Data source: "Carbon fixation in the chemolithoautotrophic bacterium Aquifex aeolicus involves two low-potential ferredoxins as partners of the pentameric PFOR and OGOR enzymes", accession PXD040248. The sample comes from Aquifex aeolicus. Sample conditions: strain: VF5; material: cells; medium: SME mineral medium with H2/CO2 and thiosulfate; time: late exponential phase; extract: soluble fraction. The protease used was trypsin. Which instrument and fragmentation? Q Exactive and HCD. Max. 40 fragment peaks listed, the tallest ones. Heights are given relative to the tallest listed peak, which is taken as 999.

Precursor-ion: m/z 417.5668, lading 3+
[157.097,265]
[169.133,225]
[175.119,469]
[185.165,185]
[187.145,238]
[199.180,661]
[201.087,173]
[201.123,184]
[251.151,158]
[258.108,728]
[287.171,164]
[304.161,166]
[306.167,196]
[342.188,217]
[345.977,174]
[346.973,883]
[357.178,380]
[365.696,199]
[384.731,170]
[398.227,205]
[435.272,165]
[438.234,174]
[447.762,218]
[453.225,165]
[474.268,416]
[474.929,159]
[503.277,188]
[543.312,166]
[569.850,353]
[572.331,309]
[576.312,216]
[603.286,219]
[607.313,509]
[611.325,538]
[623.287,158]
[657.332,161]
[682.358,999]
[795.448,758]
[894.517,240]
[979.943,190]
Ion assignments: 157.097: b(2) | 175.119: y(1) | 201.087: internal AE | 258.108: internal GAE | 306.167: y(5)++ | 357.178: b(4) | 398.227: y(7)++ | 438.234: b(5)-H2O | 447.762: y(8)++ | 474.268: y(4) | 503.277: y(9)-H2O++ | 576.312: y(11)++ | 611.325: y(5) | 682.358: y(6) | 795.448: y(7) | 894.517: y(8)
Best candidate: VGAEVIAHEGLR, probability 0.99
Modified residues: none; Formula: C54H91N17O17; Calculated mass: 1249.6779 Da; Precursor mass error: +0.5 ppm; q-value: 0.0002; Protein: HTH tetR-type domain-containing protein (aq_2185, O67930); Residues: 11-22; Neutral mass: 1249.679 Da; Order not fixed by the main ion series: A3-E4, E9-L11